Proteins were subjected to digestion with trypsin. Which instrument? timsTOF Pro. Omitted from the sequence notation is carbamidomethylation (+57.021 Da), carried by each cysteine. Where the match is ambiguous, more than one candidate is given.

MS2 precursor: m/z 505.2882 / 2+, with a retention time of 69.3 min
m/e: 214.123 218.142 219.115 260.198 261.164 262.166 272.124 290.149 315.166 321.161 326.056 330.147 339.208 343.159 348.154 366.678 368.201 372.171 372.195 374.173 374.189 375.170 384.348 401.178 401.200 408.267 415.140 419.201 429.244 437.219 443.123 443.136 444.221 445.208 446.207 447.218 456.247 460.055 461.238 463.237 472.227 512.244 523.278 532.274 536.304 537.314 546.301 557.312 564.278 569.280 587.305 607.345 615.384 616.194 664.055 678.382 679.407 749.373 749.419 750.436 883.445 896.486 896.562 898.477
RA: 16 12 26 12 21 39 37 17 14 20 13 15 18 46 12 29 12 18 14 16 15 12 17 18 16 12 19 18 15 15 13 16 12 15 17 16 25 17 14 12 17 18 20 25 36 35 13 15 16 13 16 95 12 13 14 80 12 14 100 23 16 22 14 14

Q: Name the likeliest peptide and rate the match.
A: LFAAAEFLK (firm)

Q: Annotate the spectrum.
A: 749.42 [y7], 607.35 [y5], 678.38 [y6], 343.16 [internal-AAAE], 272.12 [internal-AAE], 536.30 [y4], 896.49 [y8], 290.15 [internal-FAA], 330.15 [internal-AEF-18], 461.24 [internal-AEFL], 348.15 [internal-AEF], 260.20 [y2]

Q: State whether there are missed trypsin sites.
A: It has none.

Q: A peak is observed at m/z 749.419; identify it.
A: The ion observed at m/z 749.419 is y7. It represents the last 7 residues (AAAEFLK), charge 1+.

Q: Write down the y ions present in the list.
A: y2, y4, y5, y6, y7 and y8.